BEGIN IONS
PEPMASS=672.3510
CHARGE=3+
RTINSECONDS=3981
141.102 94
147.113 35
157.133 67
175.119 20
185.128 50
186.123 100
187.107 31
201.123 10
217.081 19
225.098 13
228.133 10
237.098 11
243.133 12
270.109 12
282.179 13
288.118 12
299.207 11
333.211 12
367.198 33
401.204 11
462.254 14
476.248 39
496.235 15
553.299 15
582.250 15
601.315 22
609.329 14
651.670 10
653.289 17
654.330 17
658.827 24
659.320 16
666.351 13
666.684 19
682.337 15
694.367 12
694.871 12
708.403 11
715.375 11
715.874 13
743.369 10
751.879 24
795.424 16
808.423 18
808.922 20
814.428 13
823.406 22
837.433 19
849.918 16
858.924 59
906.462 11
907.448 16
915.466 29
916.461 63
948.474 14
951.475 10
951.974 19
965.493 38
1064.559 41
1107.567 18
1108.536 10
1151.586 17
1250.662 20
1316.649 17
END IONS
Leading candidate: LASELNHVQEVLEGYK[+58.0055]K 0.70
Neutral mass: 2014.031 Da
Explained peaks: 147.113: y1+, 157.133: a2+, 185.128: b2+, 270.109: int ASE-H2O, 288.118: int ASE, 333.211: y2+, 401.204: b4+, 553.299: y4+, 666.351: precursor-H2O+++, 666.684: precursor-NH3+++, 682.337: y5+, 694.367: y11++, 694.871: y11++ iso1, 751.879: b14-NH3++, 795.424: y6+, 907.448: y15-NH3++, 951.475: y16++, 951.974: y16++ iso1, 1151.586: y9+, 1250.662: y10+

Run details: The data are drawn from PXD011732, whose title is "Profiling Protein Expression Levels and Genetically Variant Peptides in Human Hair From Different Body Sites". The sample derives from Homo sapiens. Protein cleavage by trypsin. Fragmentation by HCD; spectra measured on Q Exactive.